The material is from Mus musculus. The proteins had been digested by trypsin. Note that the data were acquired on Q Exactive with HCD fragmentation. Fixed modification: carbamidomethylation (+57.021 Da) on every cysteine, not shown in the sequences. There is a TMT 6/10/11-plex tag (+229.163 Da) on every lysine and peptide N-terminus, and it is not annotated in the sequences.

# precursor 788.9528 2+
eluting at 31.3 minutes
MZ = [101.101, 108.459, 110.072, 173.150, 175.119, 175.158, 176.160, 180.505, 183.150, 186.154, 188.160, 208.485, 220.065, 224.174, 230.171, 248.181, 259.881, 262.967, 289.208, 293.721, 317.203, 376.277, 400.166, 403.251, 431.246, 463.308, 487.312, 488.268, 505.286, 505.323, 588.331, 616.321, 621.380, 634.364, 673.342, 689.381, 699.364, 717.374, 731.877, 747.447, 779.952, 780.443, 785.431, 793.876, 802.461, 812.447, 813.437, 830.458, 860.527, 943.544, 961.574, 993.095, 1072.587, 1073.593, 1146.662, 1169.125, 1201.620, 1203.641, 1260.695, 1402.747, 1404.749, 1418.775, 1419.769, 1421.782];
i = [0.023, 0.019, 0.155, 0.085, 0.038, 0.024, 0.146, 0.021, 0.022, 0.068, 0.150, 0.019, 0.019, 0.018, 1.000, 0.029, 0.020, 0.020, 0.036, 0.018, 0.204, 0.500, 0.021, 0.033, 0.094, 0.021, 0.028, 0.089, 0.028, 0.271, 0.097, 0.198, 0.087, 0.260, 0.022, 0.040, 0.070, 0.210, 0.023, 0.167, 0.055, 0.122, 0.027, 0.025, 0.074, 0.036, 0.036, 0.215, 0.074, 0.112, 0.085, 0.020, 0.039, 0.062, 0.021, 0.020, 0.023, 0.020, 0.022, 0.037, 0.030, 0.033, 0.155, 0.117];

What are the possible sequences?
SNGQTIIEEK, probability 99%

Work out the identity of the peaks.
230.171 [whole tag] | 376.277 [y1] | 505.323 [y2] | 634.364 [y3] | 830.458 [b6] | 717.374 [b5] | 317.203 [b1] | 616.321 [b4] | 747.447 [y4] | 780.443 [precursor-NH3(2+)] | 943.544 [b7] | 588.331 [a4] | 431.246 [b2] | 488.268 [b3] | 961.574 [y6] | 860.527 [y5] | 802.461 [a6] | 699.364 [b5-H2O] | 779.952 [precursor-H2O(2+)] | 689.381 [a5] | 1072.587 [b8] | 812.447 [b6-H2O] | 813.437 [b6-NH3] | 289.208 [a1] | 403.251 [a2] | 487.312 [y2-H2O] | 1201.620 [b9] | 1260.695 [y9] | 1146.662 [y8]

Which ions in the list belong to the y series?
y1, y2, y3, y4, y5, y6, y8 and y9.